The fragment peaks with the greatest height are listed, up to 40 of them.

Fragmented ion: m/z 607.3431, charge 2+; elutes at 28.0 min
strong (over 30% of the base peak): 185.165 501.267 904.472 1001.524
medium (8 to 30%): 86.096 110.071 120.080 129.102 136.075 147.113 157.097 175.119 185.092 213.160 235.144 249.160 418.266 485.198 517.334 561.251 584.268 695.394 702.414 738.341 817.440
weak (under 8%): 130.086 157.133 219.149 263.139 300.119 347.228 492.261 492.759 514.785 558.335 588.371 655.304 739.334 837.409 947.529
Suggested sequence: IVPSDNAVATVK - 99%
Mods: none; Formula: C53H92N14O18; Theoretical neutral mass: 1212.6714 Da; Bond coverage: 9 of 11; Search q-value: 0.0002; Termini: one end was not made by the enzyme
Assigned peaks: 501.267 (y10++); 1001.524 (y10); 185.165 (a2); 904.472 (y9); 86.096 (immonium L/I); 213.160 (b2); 817.440 (y8); 129.102 (y1-H2O); 147.113 (y1); 418.266 (y4); 185.092 (int PS); 584.268 (int PSDNAV); 157.097 (int PS-CO); 485.198 (int PSDNA); 517.334 (y5); 702.414 (y7); 588.371 (y6); 347.228 (y3); 300.119 (int PSD); 130.086 (y1-NH3); 492.261 (y10-H2O++)

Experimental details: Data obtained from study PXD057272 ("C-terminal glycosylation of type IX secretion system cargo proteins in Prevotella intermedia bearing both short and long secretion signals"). Sample source (organism): Prevotella intermedia ATCC 25611 = DSM 20706. Recorded for this sample: strain: ATCC 25611; medium: brain-heart infusion and tryptic soy broth with hemin, vitamin K and cysteine; time: 24 h growth. Digested with trypsin. These spectra were measured on Orbitrap Fusion Lumos.